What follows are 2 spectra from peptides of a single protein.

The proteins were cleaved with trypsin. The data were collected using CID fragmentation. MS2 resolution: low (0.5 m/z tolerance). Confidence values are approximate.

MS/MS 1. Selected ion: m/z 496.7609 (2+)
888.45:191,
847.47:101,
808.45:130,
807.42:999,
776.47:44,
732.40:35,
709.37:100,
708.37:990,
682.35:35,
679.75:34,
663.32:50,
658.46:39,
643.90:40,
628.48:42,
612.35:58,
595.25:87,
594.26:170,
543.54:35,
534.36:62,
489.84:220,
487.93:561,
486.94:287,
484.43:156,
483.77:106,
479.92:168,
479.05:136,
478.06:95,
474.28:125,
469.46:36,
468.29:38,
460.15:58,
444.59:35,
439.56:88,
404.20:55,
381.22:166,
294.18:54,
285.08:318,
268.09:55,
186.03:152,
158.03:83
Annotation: [(294.18, "y2"), (381.22, "y3"), (594.26, "y5"), (708.37, "y6"), (807.42, "y7"), (404.20, "y7 2+"), (439.56, "y8 2+"), (186.03, "b2"), (285.08, "b3"), (612.35, "b6"), (268.09, "b3-NH3"), (682.35, "b7-NH3"), (158.03, "a2"), (487.93, "precursor-H2O 2+"), (709.37, "y6 13C"), (808.45, "y7 13C")]
ID: NAVNNVSFK
Probability: 99%

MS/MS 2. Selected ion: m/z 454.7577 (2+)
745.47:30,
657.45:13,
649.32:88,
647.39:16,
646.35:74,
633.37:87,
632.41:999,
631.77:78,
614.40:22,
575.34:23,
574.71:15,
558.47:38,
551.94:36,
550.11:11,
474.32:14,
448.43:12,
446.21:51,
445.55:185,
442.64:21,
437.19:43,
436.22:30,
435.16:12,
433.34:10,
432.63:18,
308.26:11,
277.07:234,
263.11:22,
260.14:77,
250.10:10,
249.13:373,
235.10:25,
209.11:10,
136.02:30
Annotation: [(575.34, "y5"), (632.41, "y6"), (745.47, "y7"), (277.07, "b2"), (649.32, "b6"), (614.40, "y6-H2O"), (249.13, "a2"), (445.55, "precursor-H2O 2+"), (633.37, "y6 13C")]
ID: YIGTVDIK
Probability: 99%

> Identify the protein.
Simple sugar transport system ATP-binding protein (SAMN02745229_00492, A0A1M5T559, Butyrivibrio fibrisolvens).

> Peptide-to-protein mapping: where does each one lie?
YIGTVDIK (220-227), NAVNNVSFK (274-282).

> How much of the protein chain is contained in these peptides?
They account for 17 of the protein's 512 residues (3%).